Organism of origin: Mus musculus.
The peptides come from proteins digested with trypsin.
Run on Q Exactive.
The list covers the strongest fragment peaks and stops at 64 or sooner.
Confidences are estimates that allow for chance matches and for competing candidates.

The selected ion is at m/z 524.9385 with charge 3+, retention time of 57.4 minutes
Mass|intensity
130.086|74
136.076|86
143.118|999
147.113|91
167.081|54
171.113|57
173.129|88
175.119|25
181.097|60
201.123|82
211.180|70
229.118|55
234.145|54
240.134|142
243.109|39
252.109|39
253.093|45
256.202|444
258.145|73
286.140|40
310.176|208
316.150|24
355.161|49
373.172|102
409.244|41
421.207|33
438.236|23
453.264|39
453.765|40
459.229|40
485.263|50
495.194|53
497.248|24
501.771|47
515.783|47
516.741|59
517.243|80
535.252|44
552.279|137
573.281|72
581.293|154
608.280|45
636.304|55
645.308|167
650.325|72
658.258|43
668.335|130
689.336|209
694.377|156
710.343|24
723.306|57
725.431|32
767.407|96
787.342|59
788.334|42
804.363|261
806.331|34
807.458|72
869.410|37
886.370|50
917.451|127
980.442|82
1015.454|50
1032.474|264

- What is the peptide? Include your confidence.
  [+57.0215]-LLGSLDIDHNQYK
Certainty: 0.90

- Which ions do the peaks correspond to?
  y1	147.11
y2	310.18
y3	438.24
y4	552.28
y5	689.34
y6	804.36
y7	917.45
y7++	459.23
y8	1032.47
y8++	516.74
y9++	573.28
y11++	645.31
b1	171.11
y1-NH3	130.09
y3-NH3	421.21
y4-NH3	535.25
y6-NH3	787.34
y8-NH3	1015.45
y10-NH3++	608.28
y11-H2O++	636.30
a1	143.12
a2	256.20
int SL-CO	173.13
int SL	201.12
int LD	229.12
int LGS-H2O	240.13
int NQ	243.11
int HN	252.11
int DH	253.09
int LGS	258.15
int SLD	316.15
int GSLD	373.17
int DHNQ	495.19
immonium Y	136.08

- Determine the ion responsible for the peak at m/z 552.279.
  That's y4 at m/z 552.279, in other words the last 4 residues (NQYK), charge 1+.

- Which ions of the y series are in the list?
  y1, y2, y3, y4, y5, y6, y7, y8, y9 and y11.